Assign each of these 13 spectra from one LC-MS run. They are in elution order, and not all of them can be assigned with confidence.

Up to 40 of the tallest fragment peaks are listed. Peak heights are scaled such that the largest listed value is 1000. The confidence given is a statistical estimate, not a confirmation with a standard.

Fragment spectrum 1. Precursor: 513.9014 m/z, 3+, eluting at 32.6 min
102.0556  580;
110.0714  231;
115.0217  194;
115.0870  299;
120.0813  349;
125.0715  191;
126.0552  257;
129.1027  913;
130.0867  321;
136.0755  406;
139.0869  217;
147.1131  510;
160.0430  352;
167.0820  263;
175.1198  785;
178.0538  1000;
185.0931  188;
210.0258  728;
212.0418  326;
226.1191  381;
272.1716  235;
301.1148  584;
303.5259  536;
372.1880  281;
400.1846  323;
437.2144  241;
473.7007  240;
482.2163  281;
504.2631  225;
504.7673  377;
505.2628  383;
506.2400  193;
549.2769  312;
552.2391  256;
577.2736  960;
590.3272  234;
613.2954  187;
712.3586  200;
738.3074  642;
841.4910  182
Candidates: no peptide assigned

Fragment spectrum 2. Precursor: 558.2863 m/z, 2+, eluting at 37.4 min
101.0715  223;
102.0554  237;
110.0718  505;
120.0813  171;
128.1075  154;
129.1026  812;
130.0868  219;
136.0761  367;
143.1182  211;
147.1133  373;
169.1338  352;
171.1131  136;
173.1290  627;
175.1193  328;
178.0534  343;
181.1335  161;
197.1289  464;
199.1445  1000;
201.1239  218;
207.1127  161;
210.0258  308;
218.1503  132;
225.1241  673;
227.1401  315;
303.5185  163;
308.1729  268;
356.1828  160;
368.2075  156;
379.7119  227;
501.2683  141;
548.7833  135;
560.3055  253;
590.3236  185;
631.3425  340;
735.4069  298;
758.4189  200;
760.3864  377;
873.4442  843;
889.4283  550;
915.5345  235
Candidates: {"[Acetyl]-ALEEAGGDIAK": "very likely, 85%"}
Formula: C47H78N12O19 | Monoisotopic mass: 1114.5506 Da | Intensity explained: 38% | Protein match: Elongation factor Ts (tsf, A0ABT6TH80) | Location: 25-35 | Residues the ladder does not order: A1-L2, G6-I9
Fragment annotation:
101.0715  223 n/a;
102.0554  237 immonium E;
110.0718  505 n/a;
120.0813  171 n/a;
128.1075  154 n/a;
129.1026  812 y1-H2O;
130.0868  219 y1-NH3;
136.0761  367 n/a;
143.1182  211 n/a;
147.1133  373 y1;
169.1338  352 n/a;
171.1131  136 n/a;
173.1290  627 n/a;
175.1193  328 n/a;
178.0534  343 n/a;
181.1335  161 n/a;
197.1289  464 n/a;
199.1445  1000 a2;
201.1239  218 y2-NH3;
207.1127  161 n/a;
210.0258  308 n/a;
218.1503  132 y2;
225.1241  673 n/a;
227.1401  315 b2;
303.5185  163 n/a;
308.1729  268 n/a;
356.1828  160 b3;
368.2075  156 n/a;
379.7119  227 n/a;
501.2683  141 n/a;
548.7833  135 n/a;
560.3055  253 y6;
590.3236  185 n/a;
631.3425  340 y7;
735.4069  298 n/a;
758.4189  200 n/a;
760.3864  377 y8;
873.4442  843 n/a;
889.4283  550 y9;
915.5345  235 n/a

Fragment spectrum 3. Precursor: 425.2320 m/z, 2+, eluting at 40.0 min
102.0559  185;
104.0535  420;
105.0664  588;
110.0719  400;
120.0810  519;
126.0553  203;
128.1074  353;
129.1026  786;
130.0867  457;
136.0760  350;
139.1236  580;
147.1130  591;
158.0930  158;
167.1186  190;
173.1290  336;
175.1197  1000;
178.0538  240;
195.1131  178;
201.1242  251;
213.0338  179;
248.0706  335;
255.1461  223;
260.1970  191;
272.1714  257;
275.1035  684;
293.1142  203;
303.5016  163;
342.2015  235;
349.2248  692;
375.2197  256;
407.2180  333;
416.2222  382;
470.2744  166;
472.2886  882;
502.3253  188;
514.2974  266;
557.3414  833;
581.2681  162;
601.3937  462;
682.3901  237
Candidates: {"SC[Carbamidomethyl]VELLK via the M+1 peak": "near certain, 98%"}
Formula: C36H65N9O12S | Monoisotopic mass: 847.4473 Da | Intensity explained: 24% | Protein match: DUF1861 family protein (KB449_24390, A0ABT6TMN4) | Location: 11-17 | Residues the ladder does not order: S1-C2, E4-L5
Fragment annotation:
102.0559  185 immonium E;
104.0535  420 n/a;
105.0664  588 n/a;
110.0719  400 n/a;
120.0810  519 n/a;
126.0553  203 n/a;
128.1074  353 n/a;
129.1026  786 y1-H2O;
130.0867  457 y1-NH3;
136.0760  350 n/a;
139.1236  580 n/a;
147.1130  591 y1;
158.0930  158 n/a;
167.1186  190 n/a;
173.1290  336 n/a;
175.1197  1000 n/a;
178.0538  240 n/a;
195.1131  178 n/a;
201.1242  251 n/a;
213.0338  179 n/a;
248.0706  335 b2;
255.1461  223 n/a;
260.1970  191 y2;
272.1714  257 n/a;
275.1035  684 n/a;
293.1142  203 n/a;
303.5016  163 n/a;
342.2015  235 n/a;
349.2248  692 n/a;
375.2197  256 n/a;
407.2180  333 n/a;
416.2222  382 precursor-NH3(2+);
470.2744  166 n/a;
472.2886  882 n/a;
502.3253  188 y4;
514.2974  266 n/a;
557.3414  833 n/a;
581.2681  162 n/a;
601.3937  462 y5;
682.3901  237 n/a

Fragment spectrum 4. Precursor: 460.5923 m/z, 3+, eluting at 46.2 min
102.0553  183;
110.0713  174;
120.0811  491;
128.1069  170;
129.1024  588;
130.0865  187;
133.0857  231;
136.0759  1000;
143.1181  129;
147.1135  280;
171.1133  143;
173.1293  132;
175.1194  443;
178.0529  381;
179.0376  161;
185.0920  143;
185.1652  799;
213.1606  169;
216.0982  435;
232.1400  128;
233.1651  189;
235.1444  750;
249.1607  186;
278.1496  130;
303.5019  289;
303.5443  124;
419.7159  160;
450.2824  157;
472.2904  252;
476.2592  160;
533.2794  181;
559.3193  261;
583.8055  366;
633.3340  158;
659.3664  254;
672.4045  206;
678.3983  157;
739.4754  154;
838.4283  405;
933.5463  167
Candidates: {"IVTNIC[Carbamidomethyl]IDKFR via the M+1 peak": "near certain, 99%"}
Formula: C61H103N17O17S | Monoisotopic mass: 1377.7439 Da | Intensity explained: 33% | Residues the ladder does not order: I7-D8, K9-F10
Fragment annotation:
102.0553  183 n/a;
110.0713  174 n/a;
120.0811  491 immonium F;
128.1069  170 n/a;
129.1024  588 n/a;
130.0865  187 n/a;
133.0857  231 n/a;
136.0759  1000 n/a;
143.1181  129 n/a;
147.1135  280 n/a;
171.1133  143 n/a;
173.1293  132 n/a;
175.1194  443 y1;
178.0529  381 n/a;
179.0376  161 n/a;
185.0920  143 n/a;
185.1652  799 a2;
213.1606  169 b2;
216.0982  435 n/a;
232.1400  128 n/a;
233.1651  189 n/a;
235.1444  750 n/a;
249.1607  186 n/a;
278.1496  130 n/a;
303.5019  289 n/a;
303.5443  124 n/a;
419.7159  160 y6(2+);
450.2824  157 y3;
472.2904  252 n/a;
476.2592  160 y7(2+);
533.2794  181 y8(2+);
559.3193  261 n/a;
583.8055  366 y9(2+);
633.3340  158 y10(2+);
659.3664  254 n/a;
672.4045  206 n/a;
678.3983  157 y5;
739.4754  154 n/a;
838.4283  405 y6;
933.5463  167 n/a

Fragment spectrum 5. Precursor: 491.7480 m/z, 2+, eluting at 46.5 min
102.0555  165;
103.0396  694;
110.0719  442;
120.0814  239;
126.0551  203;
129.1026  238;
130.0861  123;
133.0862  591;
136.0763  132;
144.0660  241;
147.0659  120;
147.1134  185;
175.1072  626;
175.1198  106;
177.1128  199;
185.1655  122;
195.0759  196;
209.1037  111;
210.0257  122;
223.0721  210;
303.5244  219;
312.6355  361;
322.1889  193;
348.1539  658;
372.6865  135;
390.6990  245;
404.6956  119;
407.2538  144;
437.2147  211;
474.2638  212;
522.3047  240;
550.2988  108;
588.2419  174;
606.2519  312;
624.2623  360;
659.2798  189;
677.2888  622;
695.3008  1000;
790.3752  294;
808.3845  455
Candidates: no peptide assigned

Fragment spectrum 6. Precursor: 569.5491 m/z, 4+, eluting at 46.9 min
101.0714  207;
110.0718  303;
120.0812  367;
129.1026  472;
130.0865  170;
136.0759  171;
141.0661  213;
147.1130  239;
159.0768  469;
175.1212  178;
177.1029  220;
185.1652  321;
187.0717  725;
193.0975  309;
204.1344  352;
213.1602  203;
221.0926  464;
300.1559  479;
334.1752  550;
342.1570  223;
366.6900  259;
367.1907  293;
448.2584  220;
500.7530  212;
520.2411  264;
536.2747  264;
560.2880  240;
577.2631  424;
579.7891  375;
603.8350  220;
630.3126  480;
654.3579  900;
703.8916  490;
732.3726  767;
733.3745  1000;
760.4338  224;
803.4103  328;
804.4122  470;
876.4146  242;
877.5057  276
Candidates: {"EGKIWVQAATWKPGADIEM[Oxidation]K via the M+1 peak": "toss-up, 55%"}
Fragment annotation:
101.0714  207 immonium Q;
110.0718  303 n/a;
120.0812  367 n/a;
129.1026  472 y1-H2O;
130.0865  170 y1-NH3;
136.0759  171 n/a;
141.0661  213 n/a;
147.1130  239 y1;
159.0768  469 a2;
175.1212  178 n/a;
177.1029  220 n/a;
185.1652  321 n/a;
187.0717  725 b2;
193.0975  309 n/a;
204.1344  352 n/a;
213.1602  203 n/a;
221.0926  464 n/a;
300.1559  479 n/a;
334.1752  550 n/a;
342.1570  223 n/a;
366.6900  259 n/a;
367.1907  293 n/a;
448.2584  220 n/a;
500.7530  212 n/a;
520.2411  264 n/a;
536.2747  264 y4;
560.2880  240 n/a;
577.2631  424 n/a;
579.7891  375 n/a;
603.8350  220 n/a;
630.3126  480 n/a;
654.3579  900 n/a;
703.8916  490 n/a;
732.3726  767 n/a;
733.3745  1000 n/a;
760.4338  224 n/a;
803.4103  328 n/a;
804.4122  470 n/a;
876.4146  242 y8;
877.5057  276 n/a

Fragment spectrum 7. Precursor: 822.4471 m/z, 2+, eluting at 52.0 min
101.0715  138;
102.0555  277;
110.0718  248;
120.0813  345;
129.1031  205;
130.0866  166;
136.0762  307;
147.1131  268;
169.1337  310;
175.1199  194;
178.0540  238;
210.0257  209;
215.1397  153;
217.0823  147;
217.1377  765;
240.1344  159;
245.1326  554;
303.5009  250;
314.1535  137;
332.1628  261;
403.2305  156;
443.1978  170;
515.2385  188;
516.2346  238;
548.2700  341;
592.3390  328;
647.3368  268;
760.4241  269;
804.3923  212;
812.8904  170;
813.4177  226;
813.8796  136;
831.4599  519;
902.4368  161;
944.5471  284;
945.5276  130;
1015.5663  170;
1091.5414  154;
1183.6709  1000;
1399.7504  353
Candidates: {"IMSQ[Deamidated]PAALALVGSQEK": "very likely, 85%"}
Formula: C71H122N18O24S | Monoisotopic mass: 1642.8600 Da | Intensity explained: 63% | Protein match: Pitrilysin family protein (KB449_14385, A0ABT6TH41) | Location: 390-405 | Residues the ladder does not order: I1-M2, P5-A7, G12-E15
Fragment annotation:
101.0715  138 immonium Q;
102.0555  277 immonium E;
110.0718  248 n/a;
120.0813  345 n/a;
129.1031  205 y1-H2O;
130.0866  166 y1-NH3;
136.0762  307 n/a;
147.1131  268 y1;
169.1337  310 n/a;
175.1199  194 n/a;
178.0540  238 n/a;
210.0257  209 n/a;
215.1397  153 n/a;
217.0823  147 int(SQ[Deamidated]);
217.1377  765 a2;
240.1344  159 int(PAA);
245.1326  554 b2;
303.5009  250 n/a;
314.1535  137 b3-H2O;
332.1628  261 b3;
403.2305  156 n/a;
443.1978  170 b4-H2O;
515.2385  188 n/a;
516.2346  238 n/a;
548.2700  341 y5;
592.3390  328 y12(2+);
647.3368  268 y6;
760.4241  269 y7;
804.3923  212 n/a;
812.8904  170 n/a;
813.4177  226 b8;
813.8796  136 n/a;
831.4599  519 y8;
902.4368  161 n/a;
944.5471  284 y9;
945.5276  130 n/a;
1015.5663  170 n/a;
1091.5414  154 n/a;
1183.6709  1000 y12;
1399.7504  353 y14

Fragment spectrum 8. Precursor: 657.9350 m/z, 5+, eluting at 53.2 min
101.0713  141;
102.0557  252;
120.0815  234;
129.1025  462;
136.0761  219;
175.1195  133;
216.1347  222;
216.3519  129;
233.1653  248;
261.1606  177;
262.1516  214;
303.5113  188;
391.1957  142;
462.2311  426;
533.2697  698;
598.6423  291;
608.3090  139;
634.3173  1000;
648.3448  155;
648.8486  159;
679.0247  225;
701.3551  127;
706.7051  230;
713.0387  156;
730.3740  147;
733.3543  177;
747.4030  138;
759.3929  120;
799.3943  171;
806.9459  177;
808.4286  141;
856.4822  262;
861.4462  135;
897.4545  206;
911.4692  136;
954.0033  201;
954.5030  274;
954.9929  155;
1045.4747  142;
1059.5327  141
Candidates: {"SKMGAVQNRLEHTINNLQTASENLTAAESR via the M+2 peak": "toss-up, 40%", "SKMGAVQNRLEHTINNLQ[Deamidated]TASENLTAAESR via the M+1 peak": "long shot, 25%", "SKMGAVQN[Deamidated]RLEHTINNLQTASENLTAAESR via the M+1 peak": "long shot, 10%"}
Fragment annotation (first sequence):
101.0713  141 immonium Q;
102.0557  252 immonium E;
120.0815  234 n/a;
129.1025  462 n/a;
136.0761  219 n/a;
175.1195  133 y1;
216.1347  222 b2;
216.3519  129 n/a;
233.1653  248 n/a;
261.1606  177 n/a;
262.1516  214 y2;
303.5113  188 n/a;
391.1957  142 y3;
462.2311  426 y4;
533.2697  698 y5;
598.6423  291 b16(3+);
608.3090  139 n/a;
634.3173  1000 y6;
648.3448  155 n/a;
648.8486  159 n/a;
679.0247  225 b18(3+);
701.3551  127 n/a;
706.7051  230 n/a;
713.0387  156 n/a;
730.3740  147 y7-NH3;
733.3543  177 n/a;
747.4030  138 y7;
759.3929  120 n/a;
799.3943  171 n/a;
806.9459  177 n/a;
808.4286  141 n/a;
856.4822  262 n/a;
861.4462  135 y8;
897.4545  206 b16(2+);
911.4692  136 n/a;
954.0033  201 b17(2+);
954.5030  274 b9-H2O;
954.9929  155 n/a;
1045.4747  142 n/a;
1059.5327  141 n/a

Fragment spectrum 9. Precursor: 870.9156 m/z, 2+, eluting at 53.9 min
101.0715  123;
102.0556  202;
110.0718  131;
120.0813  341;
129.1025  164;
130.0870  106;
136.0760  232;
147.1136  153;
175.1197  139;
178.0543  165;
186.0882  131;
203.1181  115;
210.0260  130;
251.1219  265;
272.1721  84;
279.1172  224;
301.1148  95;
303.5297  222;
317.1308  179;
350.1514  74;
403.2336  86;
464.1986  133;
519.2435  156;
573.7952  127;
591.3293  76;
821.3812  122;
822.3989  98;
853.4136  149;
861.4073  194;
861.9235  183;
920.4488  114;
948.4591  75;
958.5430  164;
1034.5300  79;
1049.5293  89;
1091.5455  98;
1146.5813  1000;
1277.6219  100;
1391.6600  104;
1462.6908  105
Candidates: {"FMANMPTEEVFTAPR": "near certain, 99%"}
Formula: C77H117N19O23S2 | Monoisotopic mass: 1739.8011 Da | Intensity explained: 52% | Protein match: Aminopeptidase (KB449_16580, A0ABT6TIN9) | Location: 242-256 | Residues the ladder does not order: F1-M2, T7-V10, F11-A13
Fragment annotation:
101.0715  123 n/a;
102.0556  202 immonium E;
110.0718  131 n/a;
120.0813  341 immonium F;
129.1025  164 n/a;
130.0870  106 n/a;
136.0760  232 n/a;
147.1136  153 n/a;
175.1197  139 y1;
178.0543  165 n/a;
186.0882  131 int(AN);
203.1181  115 n/a;
210.0260  130 n/a;
251.1219  265 a2;
272.1721  84 y2;
279.1172  224 b2;
301.1148  95 n/a;
303.5297  222 n/a;
317.1308  179 int(MAN);
350.1514  74 b3;
403.2336  86 n/a;
464.1986  133 b4;
519.2435  156 n/a;
573.7952  127 y10(2+);
591.3293  76 y5;
821.3812  122 n/a;
822.3989  98 n/a;
853.4136  149 n/a;
861.4073  194 n/a;
861.9235  183 n/a;
920.4488  114 n/a;
948.4591  75 n/a;
958.5430  164 n/a;
1034.5300  79 n/a;
1049.5293  89 y9;
1091.5455  98 n/a;
1146.5813  1000 y10;
1277.6219  100 y11;
1391.6600  104 y12;
1462.6908  105 y13

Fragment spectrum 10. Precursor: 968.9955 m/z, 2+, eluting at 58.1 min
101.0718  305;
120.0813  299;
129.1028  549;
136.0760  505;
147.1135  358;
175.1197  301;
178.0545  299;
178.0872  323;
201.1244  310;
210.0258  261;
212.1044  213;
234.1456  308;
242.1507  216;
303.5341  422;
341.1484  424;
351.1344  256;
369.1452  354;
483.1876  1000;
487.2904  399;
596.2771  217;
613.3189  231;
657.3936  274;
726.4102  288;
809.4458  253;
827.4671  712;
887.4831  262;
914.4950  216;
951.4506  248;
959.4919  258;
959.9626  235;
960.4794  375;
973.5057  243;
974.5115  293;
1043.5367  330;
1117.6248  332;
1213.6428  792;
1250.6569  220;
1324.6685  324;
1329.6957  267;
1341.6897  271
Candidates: {"[Acetyl]-YYNLQGLEEQGLGPVSK": "very likely, 85%"}
Formula: C87H133N21O29 | Monoisotopic mass: 1935.9578 Da | Intensity explained: 55% | Protein match: Aconitate hydratase (acnA, A0ABT6TQS6) | Location: 23-39 | Residues the ladder does not order: Y1-Y2, G6-L7, E9-Q10, G11-L12, G13-V15
Fragment annotation:
101.0718  305 immonium Q;
120.0813  299 n/a;
129.1028  549 y1-H2O;
136.0760  505 immonium Y;
147.1135  358 y1;
175.1197  301 n/a;
178.0545  299 n/a;
178.0872  323 a1;
201.1244  310 n/a;
210.0258  261 n/a;
212.1044  213 n/a;
234.1456  308 y2;
242.1507  216 int(LQ);
303.5341  422 n/a;
341.1484  424 a2;
351.1344  256 b2-H2O;
369.1452  354 b2;
483.1876  1000 b3;
487.2904  399 y5;
596.2771  217 b4;
613.3189  231 n/a;
657.3936  274 y7;
726.4102  288 n/a;
809.4458  253 n/a;
827.4671  712 n/a;
887.4831  262 n/a;
914.4950  216 y9;
951.4506  248 n/a;
959.4919  258 n/a;
959.9626  235 n/a;
960.4794  375 precursor-NH3(2+);
973.5057  243 n/a;
974.5115  293 n/a;
1043.5367  330 y10;
1117.6248  332 n/a;
1213.6428  792 y12;
1250.6569  220 n/a;
1324.6685  324 y13-NH3;
1329.6957  267 n/a;
1341.6897  271 n/a

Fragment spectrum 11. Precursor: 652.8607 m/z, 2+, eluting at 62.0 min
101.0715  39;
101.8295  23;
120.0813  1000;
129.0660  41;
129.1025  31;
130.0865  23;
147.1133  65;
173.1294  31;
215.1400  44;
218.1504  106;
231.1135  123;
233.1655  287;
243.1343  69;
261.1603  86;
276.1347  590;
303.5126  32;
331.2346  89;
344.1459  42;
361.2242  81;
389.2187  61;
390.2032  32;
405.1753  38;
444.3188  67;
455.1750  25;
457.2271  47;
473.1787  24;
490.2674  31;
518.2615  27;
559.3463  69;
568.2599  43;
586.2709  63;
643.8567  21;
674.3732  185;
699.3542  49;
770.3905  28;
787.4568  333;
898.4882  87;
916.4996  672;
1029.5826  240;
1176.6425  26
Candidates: no reliable match

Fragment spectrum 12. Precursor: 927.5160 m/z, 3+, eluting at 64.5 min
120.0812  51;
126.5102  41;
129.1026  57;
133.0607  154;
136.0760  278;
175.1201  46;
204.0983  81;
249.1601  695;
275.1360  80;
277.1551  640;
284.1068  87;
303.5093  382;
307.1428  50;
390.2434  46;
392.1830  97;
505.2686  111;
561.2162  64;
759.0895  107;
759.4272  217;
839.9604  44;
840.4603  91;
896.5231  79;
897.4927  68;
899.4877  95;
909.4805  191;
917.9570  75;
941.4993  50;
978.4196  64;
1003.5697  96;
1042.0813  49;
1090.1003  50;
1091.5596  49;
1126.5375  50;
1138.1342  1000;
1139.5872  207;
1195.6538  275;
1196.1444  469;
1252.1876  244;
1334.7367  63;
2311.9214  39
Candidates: {"IYIDPGDTILVERPTYLSALQVFR via the M+1 peak": "very likely, 90%"}
Formula: C129H203N31O37 | Monoisotopic mass: 2778.4956 Da | Intensity explained: 57% | Protein match: PLP-dependent aminotransferase family protein (KB449_19495, A0ABT6TML6) | Location: 109-132 | Residues the ladder does not order: I1-Y2, P5-D7, T8-I9, V11-F23
Fragment annotation:
120.0812  51 immonium F;
126.5102  41 n/a;
129.1026  57 n/a;
133.0607  154 n/a;
136.0760  278 immonium Y;
175.1201  46 y1;
204.0983  81 n/a;
249.1601  695 a2;
275.1360  80 n/a;
277.1551  640 b2;
284.1068  87 n/a;
303.5093  382 n/a;
307.1428  50 n/a;
390.2434  46 b3;
392.1830  97 int(YID);
505.2686  111 b4;
561.2162  64 n/a;
759.0895  107 n/a;
759.4272  217 n/a;
839.9604  44 y14(2+);
840.4603  91 y14(2+)+i;
896.5231  79 y15(2+);
897.4927  68 n/a;
899.4877  95 n/a;
909.4805  191 n/a;
917.9570  75 n/a;
941.4993  50 n/a;
978.4196  64 n/a;
1003.5697  96 y17(2+);
1042.0813  49 n/a;
1090.1003  50 n/a;
1091.5596  49 n/a;
1126.5375  50 n/a;
1138.1342  1000 y20(2+);
1139.5872  207 n/a;
1195.6538  275 y21(2+);
1196.1444  469 n/a;
1252.1876  244 y22(2+);
1334.7367  63 n/a;
2311.9214  39 n/a

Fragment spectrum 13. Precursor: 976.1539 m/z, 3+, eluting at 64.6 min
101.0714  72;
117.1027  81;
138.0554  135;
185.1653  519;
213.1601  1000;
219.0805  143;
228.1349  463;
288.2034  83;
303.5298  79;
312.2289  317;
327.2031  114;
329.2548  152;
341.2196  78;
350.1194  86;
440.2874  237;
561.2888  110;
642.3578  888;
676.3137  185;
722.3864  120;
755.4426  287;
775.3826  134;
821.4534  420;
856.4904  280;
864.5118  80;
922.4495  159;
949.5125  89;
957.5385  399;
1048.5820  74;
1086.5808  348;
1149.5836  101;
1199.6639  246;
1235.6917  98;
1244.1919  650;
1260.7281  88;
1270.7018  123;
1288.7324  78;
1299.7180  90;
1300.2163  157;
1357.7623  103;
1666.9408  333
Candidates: {"AM[Oxidation]MVLNYLHTDPYVINLFVN[Deamidated]GIEDK": "likely, 75%", "AMM[Oxidation]VLNYLHTDPYVINLFVN[Deamidated]GIEDK": "long shot, 5%"}
Protein match: ABC transporter substrate-binding protein (KB449_19570, A0ABT6TMN1) | Location: 385-409
Fragment annotation (first sequence):
101.0714  72 n/a;
117.1027  81 n/a;
138.0554  135 n/a;
185.1653  519 n/a;
213.1601  1000 n/a;
219.0805  143 b2;
228.1349  463 n/a;
288.2034  83 n/a;
303.5298  79 n/a;
312.2289  317 n/a;
327.2031  114 n/a;
329.2548  152 n/a;
341.2196  78 n/a;
350.1194  86 b3;
440.2874  237 n/a;
561.2888  110 y5;
642.3578  888 n/a;
676.3137  185 b6;
722.3864  120 n/a;
755.4426  287 n/a;
775.3826  134 y7;
821.4534  420 n/a;
856.4904  280 n/a;
864.5118  80 n/a;
922.4495  159 y8;
949.5125  89 n/a;
957.5385  399 n/a;
1048.5820  74 n/a;
1086.5808  348 n/a;
1149.5836  101 y10;
1199.6639  246 n/a;
1235.6917  98 n/a;
1244.1919  650 n/a;
1260.7281  88 n/a;
1270.7018  123 n/a;
1288.7324  78 n/a;
1299.7180  90 n/a;
1300.2163  157 n/a;
1357.7623  103 n/a;
1666.9408  333 n/a

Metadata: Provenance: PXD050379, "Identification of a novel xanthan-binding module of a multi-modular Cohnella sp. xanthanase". Origin (species): Cohnella sp. A xanthan-degrading Cohnella sp. isolate from spoiled food thickener was grown on LB, glucose mineral medium or xanthan mineral medium. Culture supernatant secretomes (three biological replicates per medium) were compared by label-free proteomics to find xanthan-induced enzymes, leading to the xanthanase CspXan9 and its novel CBM66 xanthan-binding module. Digestion protease: trypsin. Setup: Q Exactive HF, HCD.